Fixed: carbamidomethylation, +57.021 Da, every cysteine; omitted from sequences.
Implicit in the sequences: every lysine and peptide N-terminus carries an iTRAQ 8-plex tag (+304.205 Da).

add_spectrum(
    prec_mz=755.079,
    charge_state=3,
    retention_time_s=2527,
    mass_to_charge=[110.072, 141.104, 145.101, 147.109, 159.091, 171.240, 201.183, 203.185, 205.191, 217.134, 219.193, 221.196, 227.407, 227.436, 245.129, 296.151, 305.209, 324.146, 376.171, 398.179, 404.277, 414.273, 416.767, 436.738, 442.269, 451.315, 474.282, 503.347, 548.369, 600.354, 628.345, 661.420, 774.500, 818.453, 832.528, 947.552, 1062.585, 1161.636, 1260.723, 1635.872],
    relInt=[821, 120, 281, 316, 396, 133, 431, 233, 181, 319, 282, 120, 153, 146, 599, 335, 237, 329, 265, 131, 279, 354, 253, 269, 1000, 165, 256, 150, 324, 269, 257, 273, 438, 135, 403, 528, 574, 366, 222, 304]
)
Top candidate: HWPFMVVN(+0.98)DAGRPK
Conf.: 99%
PTMs: deamidation on N8
Theoretical neutral mass: 2262.2193 Da
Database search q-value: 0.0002
Precursor neutral mass: 2262.215 Da
Order taken from the database: P3-F4, A10-R12
Assignments: 442.269 b1, 110.072 imm(H), 245.129 int. PF, 1062.585 y7, 947.552 y6, 832.528 y5, 159.091 imm(W), 1161.636 y8, 414.273 a1, 548.369 y2, 217.134 int. PF-CO, 1635.872 y12, 436.738 b4++, 600.354 a2, 628.345 b2, 474.282 y6++, 416.767 y5++, 305.209 cleaved tag, 1260.723 y9, 451.315 y1, 818.453 y12++

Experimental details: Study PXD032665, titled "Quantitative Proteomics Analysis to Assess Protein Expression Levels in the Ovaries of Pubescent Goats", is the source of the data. Biological source: Capra hircus. Sample conditions: strain: Anhui white goat; material: ovary; itraq mix: prepubertal and pubertal ovaries. The digest was prepared with trypsin. Data acquired on Q Exactive HF.